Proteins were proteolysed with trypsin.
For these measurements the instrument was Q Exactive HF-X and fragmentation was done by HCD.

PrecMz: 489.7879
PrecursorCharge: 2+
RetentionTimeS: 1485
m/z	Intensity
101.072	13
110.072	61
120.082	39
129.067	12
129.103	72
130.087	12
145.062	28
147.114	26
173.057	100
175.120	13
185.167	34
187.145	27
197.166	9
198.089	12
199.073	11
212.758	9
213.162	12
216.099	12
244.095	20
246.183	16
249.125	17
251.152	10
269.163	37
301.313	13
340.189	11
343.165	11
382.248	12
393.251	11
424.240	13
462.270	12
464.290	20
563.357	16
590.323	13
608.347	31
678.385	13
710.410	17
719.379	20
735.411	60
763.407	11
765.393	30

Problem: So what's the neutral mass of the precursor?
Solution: 977.561 Da. Working: subtract the proton mass 1.00728 from the m/z, then multiply by 2.

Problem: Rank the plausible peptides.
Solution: KLEPELHL - 0.98

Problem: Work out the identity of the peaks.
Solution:
110.072 → imm. H
251.152 → y2-H2O
269.163 → y2
340.189 → int LEP
382.248 → y3
424.240 → b7 2+
608.347 → y5
710.410 → b6
719.379 → y6-H2O

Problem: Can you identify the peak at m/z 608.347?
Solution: The annotation at m/z 608.347 is y5, which stands for the last 5 residues (PELHL), charge 1+.

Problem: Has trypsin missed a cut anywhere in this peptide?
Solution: It contains 1, located after K1.

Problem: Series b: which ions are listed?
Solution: b6 and b7.